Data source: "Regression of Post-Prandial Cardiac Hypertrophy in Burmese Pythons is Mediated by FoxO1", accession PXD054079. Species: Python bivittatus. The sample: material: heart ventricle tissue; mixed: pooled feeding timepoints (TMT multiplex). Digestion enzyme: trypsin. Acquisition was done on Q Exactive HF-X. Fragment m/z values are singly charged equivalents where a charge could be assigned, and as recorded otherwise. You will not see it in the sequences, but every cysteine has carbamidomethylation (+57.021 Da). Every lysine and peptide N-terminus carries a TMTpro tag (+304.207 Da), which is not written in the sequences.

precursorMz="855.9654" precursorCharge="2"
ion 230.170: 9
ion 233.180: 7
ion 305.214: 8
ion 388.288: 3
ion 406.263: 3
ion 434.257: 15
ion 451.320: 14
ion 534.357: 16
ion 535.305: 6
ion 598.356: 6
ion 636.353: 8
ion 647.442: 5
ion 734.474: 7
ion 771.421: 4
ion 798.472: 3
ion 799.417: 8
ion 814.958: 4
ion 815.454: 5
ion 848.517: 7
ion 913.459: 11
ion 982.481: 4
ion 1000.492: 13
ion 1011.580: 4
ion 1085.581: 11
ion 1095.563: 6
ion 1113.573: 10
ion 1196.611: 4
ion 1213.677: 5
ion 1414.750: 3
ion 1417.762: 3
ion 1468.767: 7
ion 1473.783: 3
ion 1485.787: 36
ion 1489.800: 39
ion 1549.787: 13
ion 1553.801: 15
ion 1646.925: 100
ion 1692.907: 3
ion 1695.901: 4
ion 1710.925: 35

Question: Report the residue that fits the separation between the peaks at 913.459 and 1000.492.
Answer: The two peaks differ by 87.033; this matches serine (S), residue mass 87.032.

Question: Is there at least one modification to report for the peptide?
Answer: Yes, it bears oxidation on M8.

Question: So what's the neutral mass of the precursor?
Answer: Evaluating 2 × (m/z − 1.00728) gives 1709.916 Da.

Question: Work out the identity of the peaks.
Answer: 451.320: y1 +K, 598.356: y2 +M(ox), 798.472: y4 +SI, 434.257: b1 +E, 535.305: b2 +T, 636.353: b3 +T, 799.417: b4 +Y, 913.459: b5 +N, 1000.492: b6 +S, 1113.573: b7 +I, 534.357: y2-CH4SO, 647.442: y3-CH4SO, 734.474: y4-CH4SO, 848.517: y5-CH4SO, 1011.580: y6-CH4SO, 1213.677: y8-CH4SO, 982.481: b6-H2O, 1095.563: b7-H2O, 1196.611: b8-CH4SO, 406.263: a1, 771.421: a4, 1085.581: a7, 1710.925: parent, 305.214: intact tag

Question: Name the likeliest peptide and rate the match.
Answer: ETTYNSIM(ox)K
Reliability: 99%
Alternatives: none

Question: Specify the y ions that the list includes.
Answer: y1, y2 and y4.

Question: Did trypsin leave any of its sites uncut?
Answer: No site was missed.

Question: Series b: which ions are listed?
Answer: b1, b2, b3, b4, b5, b6 and b7.

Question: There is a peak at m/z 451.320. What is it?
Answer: Peak at m/z 451.320, assigned y1: the last residue (K), charge 1+.